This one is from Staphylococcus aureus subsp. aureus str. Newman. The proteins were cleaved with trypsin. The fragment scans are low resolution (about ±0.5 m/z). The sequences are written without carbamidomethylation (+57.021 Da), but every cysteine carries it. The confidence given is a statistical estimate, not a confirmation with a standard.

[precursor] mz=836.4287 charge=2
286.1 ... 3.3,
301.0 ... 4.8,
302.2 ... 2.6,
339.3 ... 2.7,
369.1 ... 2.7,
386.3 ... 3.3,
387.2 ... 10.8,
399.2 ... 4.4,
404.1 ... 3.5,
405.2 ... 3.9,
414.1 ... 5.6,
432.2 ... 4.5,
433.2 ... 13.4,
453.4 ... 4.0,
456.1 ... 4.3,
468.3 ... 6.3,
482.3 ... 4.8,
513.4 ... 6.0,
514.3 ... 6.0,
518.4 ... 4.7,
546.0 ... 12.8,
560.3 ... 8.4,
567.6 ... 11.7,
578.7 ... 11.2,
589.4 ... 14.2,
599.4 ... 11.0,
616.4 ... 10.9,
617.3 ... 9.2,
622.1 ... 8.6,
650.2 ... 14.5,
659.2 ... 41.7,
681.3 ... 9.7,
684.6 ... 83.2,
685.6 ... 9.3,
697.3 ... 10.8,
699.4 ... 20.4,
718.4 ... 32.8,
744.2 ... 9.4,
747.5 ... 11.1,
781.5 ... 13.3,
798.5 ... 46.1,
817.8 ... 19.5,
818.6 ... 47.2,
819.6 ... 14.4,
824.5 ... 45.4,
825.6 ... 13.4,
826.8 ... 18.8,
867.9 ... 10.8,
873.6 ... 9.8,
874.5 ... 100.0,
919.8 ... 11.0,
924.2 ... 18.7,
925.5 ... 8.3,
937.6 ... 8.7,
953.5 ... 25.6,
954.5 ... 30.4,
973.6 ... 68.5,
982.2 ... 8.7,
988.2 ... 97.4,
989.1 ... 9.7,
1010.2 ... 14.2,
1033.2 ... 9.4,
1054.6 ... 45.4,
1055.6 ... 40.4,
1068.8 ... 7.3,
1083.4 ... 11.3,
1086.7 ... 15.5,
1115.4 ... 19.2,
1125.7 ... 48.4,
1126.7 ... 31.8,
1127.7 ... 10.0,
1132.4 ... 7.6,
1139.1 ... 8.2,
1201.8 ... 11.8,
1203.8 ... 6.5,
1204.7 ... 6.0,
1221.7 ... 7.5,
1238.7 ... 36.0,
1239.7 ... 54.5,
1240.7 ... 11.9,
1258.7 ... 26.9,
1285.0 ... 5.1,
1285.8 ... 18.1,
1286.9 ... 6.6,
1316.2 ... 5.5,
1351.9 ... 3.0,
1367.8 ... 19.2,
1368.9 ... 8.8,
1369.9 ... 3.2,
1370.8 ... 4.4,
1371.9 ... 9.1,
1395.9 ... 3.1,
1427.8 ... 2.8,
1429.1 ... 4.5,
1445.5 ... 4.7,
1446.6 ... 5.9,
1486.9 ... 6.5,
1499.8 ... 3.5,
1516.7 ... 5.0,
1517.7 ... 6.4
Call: NADLGDIVGVEGVMFK[+8.0142], probability 0.99
Modified residues: a heavy SILAC label on K16 | Matched intensity: 33% | Bonds covered: 12 of 15 | Order not shown by the fragments: N1-A2, G9-V10, G12-V13
Explained peaks: 433.2: y3, 589.4: y5, 718.4: y6, 874.5: y8, 973.6: y9, 1086.7: y10, 1201.8: y11, 1258.7: y12, 1371.9: y13, 1486.9: y14, 744.2: y14++, 414.1: b4, 699.4: b7, 798.5: b8, 954.5: b10, 1239.7: b13, 1370.8: b14, 1517.7: b15, 514.3: y4-H2O, 1068.8: y10-H2O, 453.4: b5-H2O, 681.3: b7-H2O, 781.5: b8-NH3, 1221.7: b13-H2O, 1499.8: b15-H2O, 386.3: a4